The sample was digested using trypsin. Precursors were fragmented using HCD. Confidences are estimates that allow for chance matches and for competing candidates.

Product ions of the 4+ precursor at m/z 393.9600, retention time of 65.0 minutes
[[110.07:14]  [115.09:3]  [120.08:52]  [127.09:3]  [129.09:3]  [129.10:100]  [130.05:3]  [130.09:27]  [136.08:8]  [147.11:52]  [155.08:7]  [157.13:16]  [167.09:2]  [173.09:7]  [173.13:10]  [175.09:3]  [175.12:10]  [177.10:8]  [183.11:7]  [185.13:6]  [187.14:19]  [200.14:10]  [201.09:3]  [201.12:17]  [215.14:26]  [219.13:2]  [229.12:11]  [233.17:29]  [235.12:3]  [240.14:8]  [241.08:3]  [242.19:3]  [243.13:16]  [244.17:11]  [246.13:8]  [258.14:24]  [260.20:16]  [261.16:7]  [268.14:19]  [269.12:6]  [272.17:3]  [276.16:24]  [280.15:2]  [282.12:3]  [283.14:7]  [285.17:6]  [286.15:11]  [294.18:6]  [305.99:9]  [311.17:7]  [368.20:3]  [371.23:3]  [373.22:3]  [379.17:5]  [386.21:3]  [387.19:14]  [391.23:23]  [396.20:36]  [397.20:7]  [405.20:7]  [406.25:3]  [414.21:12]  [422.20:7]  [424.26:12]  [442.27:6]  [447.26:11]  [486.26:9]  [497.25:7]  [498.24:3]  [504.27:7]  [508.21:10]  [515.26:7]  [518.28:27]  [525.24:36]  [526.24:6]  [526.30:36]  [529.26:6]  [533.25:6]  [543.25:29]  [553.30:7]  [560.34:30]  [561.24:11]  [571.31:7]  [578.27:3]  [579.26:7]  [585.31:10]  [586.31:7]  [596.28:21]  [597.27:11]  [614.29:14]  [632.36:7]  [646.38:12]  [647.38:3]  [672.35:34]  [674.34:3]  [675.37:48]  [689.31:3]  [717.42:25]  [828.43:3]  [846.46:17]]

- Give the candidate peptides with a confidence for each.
  * ERQEALEAKLEEK, 99%

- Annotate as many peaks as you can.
  - y1, 147.11
- y2, 276.16
- y3, 405.20
- y4, 518.28
- y5, 646.38
- y6, 717.42
- y7, 846.46
- b2, 286.15
- b3, 414.21
- b4, 543.25
- b5, 614.29
- y1-H2O, 129.10
- y1-NH3, 130.09
- y2-H2O, 258.14
- y3-H2O, 387.19
- y10-H2O 2+, 571.31
- b2-H2O, 268.14
- b2-NH3, 269.12
- b3-H2O, 396.20
- b4-H2O, 525.24
- b5-H2O, 596.28
- b5-NH3, 597.27
- a3, 386.21
- a4, 515.26
- internal KLE, 371.23
- internal LEAK, 442.27

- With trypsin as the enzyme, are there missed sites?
  2, C-terminal to R2 and K9.

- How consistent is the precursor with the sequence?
  Taking 393.9612 as the calculated m/z, the error equals -2.9 ppm.